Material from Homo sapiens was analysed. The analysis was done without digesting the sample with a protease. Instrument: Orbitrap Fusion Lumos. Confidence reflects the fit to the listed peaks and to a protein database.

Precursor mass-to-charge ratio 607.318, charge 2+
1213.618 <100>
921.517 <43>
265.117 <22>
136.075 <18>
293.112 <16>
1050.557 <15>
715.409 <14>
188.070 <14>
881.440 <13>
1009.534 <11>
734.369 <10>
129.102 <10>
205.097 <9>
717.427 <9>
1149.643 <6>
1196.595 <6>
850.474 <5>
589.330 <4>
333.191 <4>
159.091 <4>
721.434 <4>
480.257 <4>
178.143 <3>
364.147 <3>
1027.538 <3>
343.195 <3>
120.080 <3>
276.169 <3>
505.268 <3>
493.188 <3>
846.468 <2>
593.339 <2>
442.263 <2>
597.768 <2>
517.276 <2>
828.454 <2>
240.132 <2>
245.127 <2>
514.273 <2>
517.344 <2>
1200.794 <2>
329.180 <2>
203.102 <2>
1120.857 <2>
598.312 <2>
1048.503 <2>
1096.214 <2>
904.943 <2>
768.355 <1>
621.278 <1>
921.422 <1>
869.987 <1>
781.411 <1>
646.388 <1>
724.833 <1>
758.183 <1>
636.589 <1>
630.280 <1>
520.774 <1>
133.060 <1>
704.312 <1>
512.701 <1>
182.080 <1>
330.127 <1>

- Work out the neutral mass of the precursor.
  (m/z − 1.00728) × 2 = 1212.621 Da.

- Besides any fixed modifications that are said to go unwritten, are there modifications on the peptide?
  No, none to report.

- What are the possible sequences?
  YEAEKIFKW (0.99)

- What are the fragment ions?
  1213.618	precursor
921.517	y7
265.117	a2
136.075	imm(Y)
293.112	b2
1050.557	y8
881.440	b7
1009.534	b8
734.369	b6
205.097	y1
850.474	y6
333.191	y2
159.091	imm(W)
721.434	y5
480.257	y3
364.147	b3
120.080	imm(F)
276.169	internal-FK
505.268	b8^2
493.188	b4
593.339	y4
442.263	internal-AEKI
517.276	y8-NH3^2
517.344	internal-KIFK
329.180	internal-AEK
598.312	precursor-H2O^2
621.278	b5
330.127	internal-EAE

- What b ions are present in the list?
  b2, b3, b4, b5, b6, b7 and b8.

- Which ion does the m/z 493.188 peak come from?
  Assignment for m/z 493.188: b4, i.e. the first 4 residues (YEAE), charge 1+.

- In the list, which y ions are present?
  y1, y2, y3, y4, y5, y6, y7 and y8.